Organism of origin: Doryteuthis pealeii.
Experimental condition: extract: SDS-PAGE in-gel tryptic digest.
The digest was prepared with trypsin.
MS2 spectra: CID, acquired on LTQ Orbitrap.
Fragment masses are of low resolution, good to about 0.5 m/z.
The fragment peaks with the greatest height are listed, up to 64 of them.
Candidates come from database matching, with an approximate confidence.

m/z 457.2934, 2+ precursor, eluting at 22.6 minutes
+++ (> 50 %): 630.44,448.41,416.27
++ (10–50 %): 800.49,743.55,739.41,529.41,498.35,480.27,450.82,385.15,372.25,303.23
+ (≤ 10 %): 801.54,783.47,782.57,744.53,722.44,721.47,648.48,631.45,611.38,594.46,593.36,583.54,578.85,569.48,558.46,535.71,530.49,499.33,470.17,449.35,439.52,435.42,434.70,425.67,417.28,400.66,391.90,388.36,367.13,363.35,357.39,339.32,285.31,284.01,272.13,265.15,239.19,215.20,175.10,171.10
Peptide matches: {"IGLTLIQR": "confident, 99%"}
Modified residues: none; Monoisotopic mass: 912.5757 Da; Intensity explained: 86%; Backbone bonds with an ion: 7 of 7; Neutral mass: 912.572 Da
Assigned peaks:
ion	m/z
b2	171.10
y1	175.10
b3	284.01
y2	303.23
b4-H2O	367.13
y6++	372.25
b4	385.15
y3	416.27
y3 isotope	417.28
p-H2O++	448.41
b5-H2O	480.27
b5	498.35
b5 isotope	499.33
y4	529.41
y4 isotope	530.49
b6-H2O	593.36
b6-H2O isotope	594.46
b6	611.38
y5	630.44
y5 isotope	631.45
b7-H2O	721.47
b7	739.41
y6	743.55
y6 isotope	744.53
y7-H2O	782.57
y7	800.49
y7 isotope	801.54